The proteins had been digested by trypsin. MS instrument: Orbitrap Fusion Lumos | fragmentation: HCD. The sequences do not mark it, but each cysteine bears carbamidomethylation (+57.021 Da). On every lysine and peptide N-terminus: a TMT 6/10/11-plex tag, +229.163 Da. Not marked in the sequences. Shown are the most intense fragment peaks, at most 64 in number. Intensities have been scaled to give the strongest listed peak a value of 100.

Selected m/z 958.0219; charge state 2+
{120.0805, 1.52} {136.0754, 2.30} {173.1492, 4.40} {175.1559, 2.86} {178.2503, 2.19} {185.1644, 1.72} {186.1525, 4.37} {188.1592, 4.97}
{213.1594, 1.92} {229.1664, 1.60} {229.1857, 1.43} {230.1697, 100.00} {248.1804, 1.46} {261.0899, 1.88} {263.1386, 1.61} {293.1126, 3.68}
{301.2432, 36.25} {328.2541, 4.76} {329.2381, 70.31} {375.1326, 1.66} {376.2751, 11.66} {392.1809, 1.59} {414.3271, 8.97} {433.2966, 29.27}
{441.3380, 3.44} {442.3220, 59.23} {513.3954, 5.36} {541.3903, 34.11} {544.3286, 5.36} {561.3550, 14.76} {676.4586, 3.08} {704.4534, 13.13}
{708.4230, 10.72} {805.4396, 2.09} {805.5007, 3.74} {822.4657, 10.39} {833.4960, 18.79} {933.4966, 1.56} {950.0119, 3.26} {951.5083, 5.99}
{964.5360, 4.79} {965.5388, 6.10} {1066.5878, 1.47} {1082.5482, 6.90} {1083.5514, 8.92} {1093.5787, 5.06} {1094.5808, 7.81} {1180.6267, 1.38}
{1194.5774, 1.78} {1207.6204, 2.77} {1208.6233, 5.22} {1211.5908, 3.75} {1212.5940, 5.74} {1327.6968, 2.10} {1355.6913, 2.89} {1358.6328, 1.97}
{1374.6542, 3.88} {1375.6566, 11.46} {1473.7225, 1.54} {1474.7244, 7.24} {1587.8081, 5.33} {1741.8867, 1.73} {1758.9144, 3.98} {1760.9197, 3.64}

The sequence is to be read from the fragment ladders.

Precursor m/z = 958.0219, charge = 2+, neutral mass = 1914.029 Da.

From a start of water plus a proton (19.018), the y ions read from the C-terminal end:
y1 376.2751: +357.2573 = K(+229.16)
y2 433.2966: +57.0215 = G
y3 561.3550: +128.0584 = Q
y4 708.4230: +147.0680 = F
y5 822.4657: +114.0427 = N
y6 951.5083: +129.0426 = E
y7 1082.5482: +131.0399 = M
y8 1211.5908: +129.0426 = E
y9 1374.6542: +163.0634 = Y
y10 1473.7225: +99.0683 = V
How far from the last y ion to MH+? 441.31 = possibly L/I + V, after taking off the terminal +229.16

b-ion ladder, read starting at the N-terminus, from a single proton (1.007):
b1 329.2381: +328.2308 = V with the terminal +229.16
b2 442.3220: +113.0839 = L/I
b3 541.3903: +99.0683 = V
b4 704.4534: +163.0631 = Y
b5 833.4960: +129.0426 = E
b6 964.5360: +131.0400 = M
b7 1093.5787: +129.0427 = E
b8 1207.6204: +114.0417 = N

The match is VIVYEMENFQGK (calculated mass 1914.033 Da). The steps do not tell L from I, so the letters chosen there are not shown by the ladders.

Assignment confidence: very strong
Peak identities: imm(F) at 120.08; imm(Y) at 136.08; int. IV-CO at 185.16; int. IV at 213.16; intact tag at 230.17; int. EM at 261.09; int. VY at 263.14; int. YE at 293.11; a1 at 301.24; b1 at 329.24; int. MEN at 375.13; y1 at 376.28; int. VYE at 392.18; a2 at 414.33; y2 at 433.30; b2 at 442.32; a3 at 513.40; b3 at 541.39; y3-NH3 at 544.33; y3 at 561.36; a4 at 676.46; b4 at 704.45; y4 at 708.42; y5-NH3 at 805.44; a5 at 805.50; y5 at 822.47; b5 at 833.50; y6-H2O at 933.50; y6 at 951.51; b6 at 964.54; y7 at 1082.55; y7 isotope at 1083.55; b7 at 1093.58; b8 at 1207.62; y8 at 1211.59; y9 at 1374.65; y10 at 1473.72